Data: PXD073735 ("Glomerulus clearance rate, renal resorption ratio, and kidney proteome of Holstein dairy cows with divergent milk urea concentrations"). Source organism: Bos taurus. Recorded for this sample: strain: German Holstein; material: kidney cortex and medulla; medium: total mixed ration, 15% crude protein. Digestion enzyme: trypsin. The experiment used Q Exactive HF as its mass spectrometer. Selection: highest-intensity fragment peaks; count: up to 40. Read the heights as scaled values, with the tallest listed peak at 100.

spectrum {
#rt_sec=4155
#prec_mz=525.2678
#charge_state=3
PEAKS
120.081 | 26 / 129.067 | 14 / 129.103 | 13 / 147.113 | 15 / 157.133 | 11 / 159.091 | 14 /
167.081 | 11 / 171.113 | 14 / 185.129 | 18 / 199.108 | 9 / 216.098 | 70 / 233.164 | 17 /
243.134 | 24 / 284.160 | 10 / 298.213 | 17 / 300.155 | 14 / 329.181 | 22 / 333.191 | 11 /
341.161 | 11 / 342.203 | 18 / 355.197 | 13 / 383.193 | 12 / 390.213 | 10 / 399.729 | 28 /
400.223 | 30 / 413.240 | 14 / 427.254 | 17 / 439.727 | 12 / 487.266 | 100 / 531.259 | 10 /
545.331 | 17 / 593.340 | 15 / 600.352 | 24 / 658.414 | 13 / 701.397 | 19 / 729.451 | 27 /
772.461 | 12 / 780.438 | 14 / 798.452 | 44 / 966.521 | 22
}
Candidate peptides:
* TNLAMMNPTLPGWK - 99%
Theoretical neutral mass: 1572.7793 Da; Mass error: +1.5 ppm; From protein: Phosphoenolpyruvate carboxykinase, cytosolic [GTP] (PCK1, Q8HYZ4); Taxon: Bos taurus; Observed mass: 1572.782 Da
Explained peaks:
- 129.103: y1-18
- 147.113: y1
- 157.133: int. LA-28
- 159.091: immonium W
- 171.113: int. PT-28
- 185.129: int. LA
- 199.108: int. PT
- 216.098: b2
- 329.181: b3
- 333.191: y2
- 341.161: int. PGW
- 383.193: b4-17
- 390.213: y3
- 399.729: y7^2
- 400.223: b4
- 487.266: y4
- 531.259: b5
- 600.352: y5
- 701.397: y6
- 780.438: y7-18
- 798.452: y7